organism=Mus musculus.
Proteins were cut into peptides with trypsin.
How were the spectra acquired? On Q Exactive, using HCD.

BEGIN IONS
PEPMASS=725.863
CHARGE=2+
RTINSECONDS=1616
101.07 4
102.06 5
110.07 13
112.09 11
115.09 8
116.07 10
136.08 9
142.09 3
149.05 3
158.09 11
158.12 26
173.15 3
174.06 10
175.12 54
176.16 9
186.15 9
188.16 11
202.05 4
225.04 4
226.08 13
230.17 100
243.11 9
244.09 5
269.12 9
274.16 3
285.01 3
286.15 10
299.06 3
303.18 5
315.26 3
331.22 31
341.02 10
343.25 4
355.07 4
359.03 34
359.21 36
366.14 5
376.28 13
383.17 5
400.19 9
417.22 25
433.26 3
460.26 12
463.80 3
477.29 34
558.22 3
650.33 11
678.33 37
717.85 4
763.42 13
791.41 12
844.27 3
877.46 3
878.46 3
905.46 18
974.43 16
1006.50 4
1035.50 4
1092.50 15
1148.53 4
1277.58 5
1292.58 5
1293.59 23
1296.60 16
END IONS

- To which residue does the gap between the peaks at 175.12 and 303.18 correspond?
  A difference of 128.06 is observed; it matches glutamine (Q), residue mass 128.06.

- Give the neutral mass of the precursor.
  The neutral mass is 1449.711 Da, from (m/z − 1.00728) × 2.

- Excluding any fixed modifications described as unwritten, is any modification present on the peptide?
  Yes. On the peptide: a TMT 6/10/11-plex tag on the N-terminus and dioxidation on W3.

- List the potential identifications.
  [TMT6plex]-ETW[Dioxidation]LNENQR
Reliability: 90%

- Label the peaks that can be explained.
  imm(Q): 101.07
imm(E): 102.06
imm(R-17): 112.09
y1-17: 158.09
y1: 175.12
cleaved tag: 230.17
y2-17: 286.15
y2: 303.18
a1: 331.22
b1: 359.21
y3-17: 400.19
y3: 417.22
b2: 460.26
a3: 650.33
b3: 678.33
a4: 763.42
b4: 791.41
a5: 877.46
a5 isotope: 878.46
b5: 905.46
y7-17: 974.43
y8: 1092.50
b7: 1148.53

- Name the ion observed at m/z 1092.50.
  For m/z 1092.50, the assignment is y8: the last 8 residues (TWLNENQR), charge 1+.

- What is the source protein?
  Spectrin beta chain, erythrocytic (Sptb, P15508), residues 427 to 435.

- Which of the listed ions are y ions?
  y1, y2, y3 and y8.

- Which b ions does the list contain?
  b1, b2, b3, b4, b5 and b7.